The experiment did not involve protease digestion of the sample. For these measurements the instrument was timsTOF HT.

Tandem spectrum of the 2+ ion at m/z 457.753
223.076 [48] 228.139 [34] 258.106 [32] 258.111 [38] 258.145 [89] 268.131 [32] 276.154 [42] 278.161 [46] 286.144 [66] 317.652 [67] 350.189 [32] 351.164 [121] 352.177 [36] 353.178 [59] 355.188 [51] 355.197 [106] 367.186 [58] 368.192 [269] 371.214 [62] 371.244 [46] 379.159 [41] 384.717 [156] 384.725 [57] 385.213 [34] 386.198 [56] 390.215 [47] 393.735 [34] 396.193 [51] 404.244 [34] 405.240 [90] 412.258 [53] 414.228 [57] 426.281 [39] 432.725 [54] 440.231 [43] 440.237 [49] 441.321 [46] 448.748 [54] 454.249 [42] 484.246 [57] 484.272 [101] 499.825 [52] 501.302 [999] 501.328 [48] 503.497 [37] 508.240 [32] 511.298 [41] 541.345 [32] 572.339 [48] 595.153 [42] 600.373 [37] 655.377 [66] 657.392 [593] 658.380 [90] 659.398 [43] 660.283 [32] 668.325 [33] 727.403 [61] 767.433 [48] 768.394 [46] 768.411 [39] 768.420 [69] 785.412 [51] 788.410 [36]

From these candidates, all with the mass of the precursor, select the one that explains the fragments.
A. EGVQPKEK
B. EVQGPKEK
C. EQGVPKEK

Pick C, EQGVPKEK.

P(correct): 99%
Peak identities: 501.302 y_4; 657.392 y_6; 384.717 y_7-NH3²⁺; 355.197 int. PKE; 484.272 y_4-NH3; 258.145 y_2-H2O; 768.420 y_7-NH3; 448.748 p-H2O²⁺; 396.193 b_4-H2O; 767.433 y_7-H2O; 768.394 b_7; 276.154 y_2; 600.373 y_5; 404.244 y_3; 258.106 b_2